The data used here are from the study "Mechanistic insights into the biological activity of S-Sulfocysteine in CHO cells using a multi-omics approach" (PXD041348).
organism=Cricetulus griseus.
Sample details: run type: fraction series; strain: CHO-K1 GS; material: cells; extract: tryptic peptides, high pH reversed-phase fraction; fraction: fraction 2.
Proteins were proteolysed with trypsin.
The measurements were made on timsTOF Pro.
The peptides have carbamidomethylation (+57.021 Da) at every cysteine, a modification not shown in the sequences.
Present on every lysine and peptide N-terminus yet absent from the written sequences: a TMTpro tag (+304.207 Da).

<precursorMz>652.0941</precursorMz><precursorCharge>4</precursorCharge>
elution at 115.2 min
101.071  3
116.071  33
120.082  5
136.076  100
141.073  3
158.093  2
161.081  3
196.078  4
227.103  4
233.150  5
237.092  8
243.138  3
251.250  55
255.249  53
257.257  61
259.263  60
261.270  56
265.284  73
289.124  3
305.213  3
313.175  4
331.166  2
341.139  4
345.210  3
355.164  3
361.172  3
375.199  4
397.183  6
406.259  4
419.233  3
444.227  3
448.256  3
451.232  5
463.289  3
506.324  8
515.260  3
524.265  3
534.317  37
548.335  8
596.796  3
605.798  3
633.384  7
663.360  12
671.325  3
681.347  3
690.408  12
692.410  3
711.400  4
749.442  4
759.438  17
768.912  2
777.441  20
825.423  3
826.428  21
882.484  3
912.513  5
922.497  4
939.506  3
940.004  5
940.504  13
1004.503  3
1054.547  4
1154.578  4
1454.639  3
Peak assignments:
116.07: y1 +P
406.26: b1 +T
463.29: b2 +G
534.32: b3 +A
633.38: b4 +V
690.41: b5 +G
777.44: b6 +S
940.50: b7 +Y
882.48: b11^2+
940.00: b12^2+ +D
227.10: y2-17
759.44: b6-18
922.50: b7-18
506.32: a3
749.44: a6
912.51: a7
663.36: DKD internal
711.40: YDK internal
826.43: YDKD internal
101.07: imm Q
136.08: imm Y
305.21: cleaved tag
Possible sequences: {"TGAVGSYIYDKDPEGTVQP": 0.99}
Mods: only the fixed ones | Chemical formula: C104[13C]14H183N23[15N]4O38 | Theoretical neutral mass: 2604.3568 Da | Mass error: -3.7 ppm | Share of listed intensity explained: 40% | Cleavages seen: 10 of 18 | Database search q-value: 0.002 | Measured neutral mass: 2604.347 Da | Order not shown by the fragments: I8-K11, P13-Q18